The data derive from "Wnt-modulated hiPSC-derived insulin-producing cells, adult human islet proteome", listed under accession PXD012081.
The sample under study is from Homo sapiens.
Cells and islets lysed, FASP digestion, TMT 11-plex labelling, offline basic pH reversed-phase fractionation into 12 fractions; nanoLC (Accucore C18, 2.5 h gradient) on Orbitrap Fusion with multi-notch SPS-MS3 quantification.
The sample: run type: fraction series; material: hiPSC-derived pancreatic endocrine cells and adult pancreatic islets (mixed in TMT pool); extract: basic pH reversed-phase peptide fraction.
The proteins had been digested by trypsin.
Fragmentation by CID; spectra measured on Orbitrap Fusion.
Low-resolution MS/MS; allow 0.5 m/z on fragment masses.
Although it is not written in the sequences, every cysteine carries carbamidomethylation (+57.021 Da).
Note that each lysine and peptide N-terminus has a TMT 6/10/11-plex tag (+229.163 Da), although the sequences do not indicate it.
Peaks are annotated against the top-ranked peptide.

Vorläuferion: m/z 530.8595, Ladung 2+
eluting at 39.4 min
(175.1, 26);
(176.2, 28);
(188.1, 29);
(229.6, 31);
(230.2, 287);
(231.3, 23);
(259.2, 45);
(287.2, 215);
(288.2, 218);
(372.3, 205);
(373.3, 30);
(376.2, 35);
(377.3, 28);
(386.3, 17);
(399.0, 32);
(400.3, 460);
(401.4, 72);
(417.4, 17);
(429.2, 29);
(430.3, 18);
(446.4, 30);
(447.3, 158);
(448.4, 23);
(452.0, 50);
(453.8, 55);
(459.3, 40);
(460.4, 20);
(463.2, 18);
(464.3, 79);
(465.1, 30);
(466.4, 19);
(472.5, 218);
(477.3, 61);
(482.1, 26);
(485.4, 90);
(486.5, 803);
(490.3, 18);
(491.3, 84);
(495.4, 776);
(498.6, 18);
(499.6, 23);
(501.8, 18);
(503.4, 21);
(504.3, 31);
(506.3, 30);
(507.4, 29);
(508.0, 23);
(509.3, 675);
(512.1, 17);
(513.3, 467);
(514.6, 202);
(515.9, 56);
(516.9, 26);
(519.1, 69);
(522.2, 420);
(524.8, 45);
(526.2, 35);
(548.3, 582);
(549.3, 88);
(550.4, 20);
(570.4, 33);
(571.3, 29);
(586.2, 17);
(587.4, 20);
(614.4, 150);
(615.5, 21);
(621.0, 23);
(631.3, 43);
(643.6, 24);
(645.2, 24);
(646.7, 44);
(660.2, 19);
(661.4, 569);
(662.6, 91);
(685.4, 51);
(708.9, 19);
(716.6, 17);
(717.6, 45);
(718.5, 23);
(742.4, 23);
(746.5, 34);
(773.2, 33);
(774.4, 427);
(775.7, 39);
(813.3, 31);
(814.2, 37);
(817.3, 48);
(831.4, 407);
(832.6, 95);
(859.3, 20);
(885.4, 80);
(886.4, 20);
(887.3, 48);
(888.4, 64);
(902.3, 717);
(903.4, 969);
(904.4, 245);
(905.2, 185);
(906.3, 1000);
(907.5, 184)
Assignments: 175.1: y1; 288.2: y2; 661.4: y5; 774.4: y6; 287.2: b1; 400.3: b2; 259.2: a1; 372.3: a2; 522.2: p-H2O++; 662.6: y5 iso1
Peptide call: GLFLLLR (0.75); or GIFLLIR (0.15)
Neutral mass: 1059.704 Da